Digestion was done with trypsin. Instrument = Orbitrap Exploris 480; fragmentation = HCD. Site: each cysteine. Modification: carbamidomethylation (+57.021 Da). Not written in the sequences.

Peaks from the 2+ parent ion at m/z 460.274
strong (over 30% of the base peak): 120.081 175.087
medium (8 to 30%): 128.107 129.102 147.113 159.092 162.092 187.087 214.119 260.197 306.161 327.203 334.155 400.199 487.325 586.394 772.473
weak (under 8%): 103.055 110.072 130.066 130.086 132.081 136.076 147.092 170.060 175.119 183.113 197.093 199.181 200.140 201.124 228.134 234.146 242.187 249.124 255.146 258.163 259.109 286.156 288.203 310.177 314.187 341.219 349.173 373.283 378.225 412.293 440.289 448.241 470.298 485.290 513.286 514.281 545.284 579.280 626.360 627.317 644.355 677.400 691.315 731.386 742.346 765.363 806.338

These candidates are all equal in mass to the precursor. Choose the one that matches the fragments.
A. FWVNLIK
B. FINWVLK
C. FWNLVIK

Best fit: A
Matched b and y ion counts: 7 for A, 3 for B and 5 for C.

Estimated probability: 99%
Assigned peaks:
y1: 147.11
y2: 260.20
y3: 373.28
y4: 487.33
y5: 586.39
y6: 772.47
b2: 334.16
y1-H2O: 129.10
y1-NH3: 130.09
y2-H2O: 242.19
y4-NH3: 470.30
y6-NH3(2+): 378.23
a2: 306.16
internal NL-CO: 200.14
internal VN: 214.12
internal NL: 228.13
internal WV-CO: 258.16
internal WV: 286.16
internal VNL: 327.20
internal NLI: 341.22
internal WVN: 400.20
internal VNLI: 440.29
internal WVNL: 513.29
imm(F): 120.08
imm(W): 159.09